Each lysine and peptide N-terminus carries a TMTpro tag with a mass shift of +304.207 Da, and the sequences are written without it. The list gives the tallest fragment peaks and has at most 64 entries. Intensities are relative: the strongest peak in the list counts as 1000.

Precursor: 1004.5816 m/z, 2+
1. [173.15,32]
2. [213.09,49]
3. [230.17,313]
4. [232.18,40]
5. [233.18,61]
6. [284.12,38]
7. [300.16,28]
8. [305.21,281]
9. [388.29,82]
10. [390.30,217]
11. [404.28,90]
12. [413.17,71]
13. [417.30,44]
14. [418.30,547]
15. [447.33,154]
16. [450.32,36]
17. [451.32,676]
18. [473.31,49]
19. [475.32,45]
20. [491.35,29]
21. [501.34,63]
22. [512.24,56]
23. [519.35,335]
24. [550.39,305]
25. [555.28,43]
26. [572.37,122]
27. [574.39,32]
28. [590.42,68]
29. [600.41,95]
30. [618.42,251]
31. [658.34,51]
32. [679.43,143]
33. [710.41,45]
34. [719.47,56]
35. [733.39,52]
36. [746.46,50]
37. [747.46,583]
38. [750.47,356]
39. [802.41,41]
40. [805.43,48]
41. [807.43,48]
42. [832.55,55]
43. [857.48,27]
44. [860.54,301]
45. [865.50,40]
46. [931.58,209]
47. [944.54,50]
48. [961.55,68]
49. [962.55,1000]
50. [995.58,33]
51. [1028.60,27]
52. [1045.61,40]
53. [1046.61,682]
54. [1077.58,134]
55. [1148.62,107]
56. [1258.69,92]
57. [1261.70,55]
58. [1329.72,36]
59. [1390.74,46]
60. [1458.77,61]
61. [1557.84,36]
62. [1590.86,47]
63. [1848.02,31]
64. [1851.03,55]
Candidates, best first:
#1 LTVELADPDAEVK (confidence 0.99)
PTMs: only the fixed ones | Molecular formula: C77[13C]14H152N16[15N]4O29 | Calculated monoisotopic mass: 2007.1385 Da | Mass error: +5.0 ppm | Intensity explained: 81% | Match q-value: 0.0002 | Protein: Myosin-binding protein C, cardiac-type (Mybpc3, O70468) | Protein positions: 379-391 | Species: Mus musculus | Neutral mass: 2007.149 Da
Peaks accounted for:
mz,ion
213.09,int DP
284.12,int ADP
300.16,int LAD
305.21,cleaved tag
390.30,a1
413.17,int PDAE
418.30,b1
451.32,y1
491.35,a2
501.34,b2-H2O
512.24,int PDAEV
519.35,b2
550.39,y2
590.42,a3
600.41,b3-H2O
618.42,b3
679.43,y3
719.47,a4
747.46,b4
750.47,y4
832.55,a5
860.54,b5
865.50,y5
931.58,b6
944.54,y6-H2O
962.55,y6
995.58,p-H2O(2+)
1028.60,b7-H2O
1046.61,b7
1077.58,y7
1148.62,y8
1258.69,b9
1261.70,y9
1329.72,b10
1390.74,y10
1458.77,b11
1557.84,b12
1590.86,y12

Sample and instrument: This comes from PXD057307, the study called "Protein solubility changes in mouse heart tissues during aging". In terms of species, the sample is from Mus musculus. Proteolysis: trypsin. How were the spectra acquired? On Q Exactive HF, using HCD.